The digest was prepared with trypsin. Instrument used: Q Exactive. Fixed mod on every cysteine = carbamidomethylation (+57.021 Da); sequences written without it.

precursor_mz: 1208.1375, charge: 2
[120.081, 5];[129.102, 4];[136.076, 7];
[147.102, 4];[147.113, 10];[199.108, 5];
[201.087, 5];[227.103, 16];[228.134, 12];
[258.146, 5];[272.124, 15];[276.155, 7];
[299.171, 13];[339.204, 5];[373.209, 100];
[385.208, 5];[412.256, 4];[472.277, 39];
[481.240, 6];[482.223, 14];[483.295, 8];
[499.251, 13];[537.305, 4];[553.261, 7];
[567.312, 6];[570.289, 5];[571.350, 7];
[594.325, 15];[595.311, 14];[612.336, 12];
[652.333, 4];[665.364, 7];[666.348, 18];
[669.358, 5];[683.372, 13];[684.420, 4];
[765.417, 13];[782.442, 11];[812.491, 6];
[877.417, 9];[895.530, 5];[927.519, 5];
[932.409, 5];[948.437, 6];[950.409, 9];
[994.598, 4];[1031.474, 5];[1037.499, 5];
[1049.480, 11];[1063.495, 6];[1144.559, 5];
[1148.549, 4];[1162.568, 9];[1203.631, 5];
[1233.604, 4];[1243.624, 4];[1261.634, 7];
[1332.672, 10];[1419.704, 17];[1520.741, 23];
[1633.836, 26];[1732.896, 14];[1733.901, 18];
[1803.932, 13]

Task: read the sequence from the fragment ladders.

Neutral mass 2414.260 Da (precursor m/z 1208.1375, 2+).

y ladder, starting at 19.018 for water plus a proton, read from the C-terminus:
y1 147.113: +128.095 = K
y2 276.155: +129.042 = E
y3 373.209: +97.054 = P
y4 472.277: +99.068 = V
y5 571.350: +99.073 = V
y7 812.491: +241.141 = a gap that could be L/I + Q
y8 927.519: +115.028 = D
y10 1203.631: +276.112 = a gap that could be E + F
y11 1332.672: +129.041 = E
y12 1419.704: +87.032 = S
y13 1520.741: +101.037 = T
y14 1633.836: +113.095 = L/I
y15 1732.896: +99.060 = V
y16 1803.932: +71.036 = A
MH+ exceeds the last y ion by 611.34, corresponding to residues not identified by this step

Beginning at a proton (1.007), read the b ions from the N-terminus:
b2 201.087: +200.080 = a gap that could be A + E
b3 272.124: +71.037 = A
b4 385.208: +113.084 = L/I
b5 499.251: +114.043 = N
b6 612.336: +113.085 = L/I
b7 683.372: +71.036 = A
b8 782.442: +99.070 = V
b9 895.530: +113.088 = L/I

Reading, N- to C-terminus: {200.080}ALNLAVLTSE{276.112}D{241.141}VVPEK (unresolved stretches are given as masses). Any L could be I.

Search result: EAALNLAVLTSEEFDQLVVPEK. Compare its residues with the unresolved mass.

EA accounts for the 200.080 gap (calc. 200.080).
EF accounts for the 276.112 gap (calc. 276.111).
QL accounts for the 241.141 gap (calc. 241.143).
The whole peptide comes to 2414.258 Da, against 2414.260 measured.

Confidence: 99%
Explained peaks: 120.081 Imm-F, 129.102 y1-H2O, 147.113 y1, 199.108 internal PE-CO, 201.087 b2, 227.103 internal PE, 228.134 internal LN, 258.146 y2-H2O, 272.124 b3, 276.155 y2, 299.171 internal ALN, 373.209 y3, 385.208 b4, 412.256 internal ALNL, 472.277 y4, 481.240 b5-H2O, 482.223 b5-NH3, 499.251 b5, 571.350 y5, 594.325 b6-H2O, 595.311 b6-NH3, 612.336 b6, 665.364 b7-H2O, 666.348 b7-NH3, 683.372 b7, 765.417 b8-NH3, 782.442 b8, 812.491 y7, 895.530 b9, 927.519 y8, 1203.631 y10, 1332.672 y11, 1419.704 y12, 1520.741 y13, 1633.836 y14, 1732.896 y15, 1733.901 y15 isotope, 1803.932 y16